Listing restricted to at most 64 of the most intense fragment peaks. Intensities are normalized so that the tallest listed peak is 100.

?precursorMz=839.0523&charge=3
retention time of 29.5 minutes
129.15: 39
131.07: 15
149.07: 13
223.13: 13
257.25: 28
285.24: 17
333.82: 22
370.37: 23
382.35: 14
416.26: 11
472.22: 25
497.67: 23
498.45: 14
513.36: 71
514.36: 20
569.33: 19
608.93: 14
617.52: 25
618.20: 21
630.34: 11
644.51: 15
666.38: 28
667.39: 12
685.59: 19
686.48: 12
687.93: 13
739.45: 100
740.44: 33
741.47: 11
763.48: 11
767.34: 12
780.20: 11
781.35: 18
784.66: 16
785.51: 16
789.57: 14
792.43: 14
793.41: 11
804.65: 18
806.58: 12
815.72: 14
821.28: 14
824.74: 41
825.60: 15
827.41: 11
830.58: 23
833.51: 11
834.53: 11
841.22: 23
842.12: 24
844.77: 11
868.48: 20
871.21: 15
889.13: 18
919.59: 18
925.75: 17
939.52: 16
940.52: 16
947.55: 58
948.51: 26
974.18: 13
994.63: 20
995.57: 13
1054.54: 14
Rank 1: REEGPPPPSPDGASSDAEPEPPSGR
Probability correct: 99%
Monoisotopic mass: 2514.1259 Da; Mass error: +3.6 ppm; Explained intensity: 57%; Backbone bonds with an ion: 14 of 24; Protein match: Structural maintenance of chromosomes protein 4 (SMC4, Q9NTJ3); Residues: 14-38
Peak annotations:
129.15 a1
257.25 y5++
285.24 b5++
333.82 b6++
370.37 y7++
382.35 b7++
416.26 y4
472.22 b4
513.36 y5
514.36 y5 iso1
569.33 b5
608.93 b12++
644.51 b13++
666.38 b6
667.39 b6 iso1
687.93 b14++
739.45 y7
740.44 y7 iso1
763.48 b7
824.74 b17++
868.48 y8
889.13 b18++
925.75 y19++
939.52 y9
947.55 b9
948.51 b9 iso1
974.18 y20++
1054.54 y10

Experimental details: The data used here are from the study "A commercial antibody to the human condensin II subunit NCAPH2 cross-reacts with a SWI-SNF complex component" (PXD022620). Sampled organism(s): Homo sapiens. The study tests whether a commercial polyclonal anti-NCAPH2 antibody (B276) used to probe the condensin II interactome also pulls down SWI/SNF chromatin remodelling complex components. Immunoprecipitations from human HEK-293T nuclear lysates (crosslinked or not) with B276 were analysed by LC-MS/MS and scored against controls for enrichment. Sample conditions: extract: on-bead tryptic digest of immunoprecipitate; method: Orbitrap Fusion. Digestion enzyme: trypsin. For these spectra the fragmentation method was HCD. Fragment tolerance: 0.5 m/z.